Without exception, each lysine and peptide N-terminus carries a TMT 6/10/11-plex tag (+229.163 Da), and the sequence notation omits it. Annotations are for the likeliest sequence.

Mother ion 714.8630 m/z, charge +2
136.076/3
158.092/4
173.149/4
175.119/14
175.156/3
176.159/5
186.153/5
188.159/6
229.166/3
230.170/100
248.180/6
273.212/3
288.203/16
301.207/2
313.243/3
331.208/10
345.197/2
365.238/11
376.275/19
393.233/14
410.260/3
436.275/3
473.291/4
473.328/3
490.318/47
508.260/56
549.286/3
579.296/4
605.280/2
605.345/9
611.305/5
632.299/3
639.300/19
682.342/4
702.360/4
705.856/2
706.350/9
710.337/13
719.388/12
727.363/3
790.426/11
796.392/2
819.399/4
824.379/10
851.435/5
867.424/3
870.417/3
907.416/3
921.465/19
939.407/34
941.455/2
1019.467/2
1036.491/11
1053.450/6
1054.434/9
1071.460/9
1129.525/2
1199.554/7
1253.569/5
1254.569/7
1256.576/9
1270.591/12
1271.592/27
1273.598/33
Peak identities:
  376.275 y1 +K
  490.318 y2 +N
  605.345 y3 +D
  719.388 y4 +N
  790.426 y5 +A
  921.465 y6 +M
  1036.491 y7 +D
  393.233 b1 +Y
  508.260 b2 +D
  639.300 b3 +M
  710.337 b4 +A
  824.379 b5 +N
  939.407 b6 +D
  1053.450 b7 +N
  473.291 y2-NH3
  702.360 y4-NH3
  1019.467 y7-NH3
  365.238 a1
  611.305 a3
  682.342 a4
  705.856 parent-H2O^2
  706.350 parent-NH3^2
  136.076 imm(Y)
  230.170 cleaved tag
Top candidate: YDMANDNK (prob. 99%)
Molecular formula: C55[13C]8H99N13[15N]2O20S | Intensity explained: 63% | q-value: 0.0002 | Observed mass: 1427.711 Da | Order not shown by the fragments: none

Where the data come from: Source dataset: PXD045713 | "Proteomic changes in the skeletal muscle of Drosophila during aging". Sample origin: Drosophila melanogaster. Sample conditions: run type: fraction series; strain: w1118; material: thorax (skeletal muscle), male; mixed conditions: age 1 week and 8 weeks; fraction: 10. Proteins were proteolysed with trypsin. Acquisition details: instrument Orbitrap Fusion, fragmentation HCD.